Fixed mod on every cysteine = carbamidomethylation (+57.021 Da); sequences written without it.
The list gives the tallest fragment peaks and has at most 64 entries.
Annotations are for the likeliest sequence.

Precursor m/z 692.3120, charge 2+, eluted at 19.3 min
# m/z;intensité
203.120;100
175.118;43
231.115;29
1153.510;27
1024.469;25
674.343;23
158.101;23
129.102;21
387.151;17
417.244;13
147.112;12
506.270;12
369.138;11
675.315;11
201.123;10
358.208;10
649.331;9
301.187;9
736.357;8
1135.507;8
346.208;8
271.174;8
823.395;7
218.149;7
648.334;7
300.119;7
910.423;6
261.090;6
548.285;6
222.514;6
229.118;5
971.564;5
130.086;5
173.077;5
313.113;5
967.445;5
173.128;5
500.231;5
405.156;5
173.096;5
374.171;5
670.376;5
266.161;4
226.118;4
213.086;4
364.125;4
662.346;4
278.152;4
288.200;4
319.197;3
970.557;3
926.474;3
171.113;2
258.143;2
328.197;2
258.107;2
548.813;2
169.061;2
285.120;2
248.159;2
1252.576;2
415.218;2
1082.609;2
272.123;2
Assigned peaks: 129.102 (y1-H2O), 130.086 (y1-NH3), 147.112 (y1), 201.123 (y2-NH3), 203.120 (a2), 218.149 (y2), 229.118 (int. VE), 231.115 (b2), 328.197 (y3-H2O), 346.208 (y3), 417.244 (y4), 548.285 (y5), 649.331 (y6), 736.357 (y7), 823.395 (y8), 910.423 (y9), 967.445 (y10), 1024.469 (y11), 1135.507 (y12-H2O), 1153.510 (y12), 1252.576 (y13)
Rank 1: MVEGGSSSTMAQAK
Posterior probability: 99%
Alternatives: none found
PTMs: none
Molecular formula: C54H94N16O22S2
Theoretical neutral mass: 1382.6170 Da
Precursor mass error: -5.5 ppm
Matched intensity: 52%
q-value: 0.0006
Peptide ends: one end was not made by the enzyme
Stretches of unproven order: none

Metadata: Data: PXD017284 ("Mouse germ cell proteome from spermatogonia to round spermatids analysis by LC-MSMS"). Sample source (organism): Mus musculus. The sample: material: male germ cells; fraction: fraction 1. The protease used was trypsin. The measurements used Q Exactive HF as the mass spectrometer and HCD for fragmentation.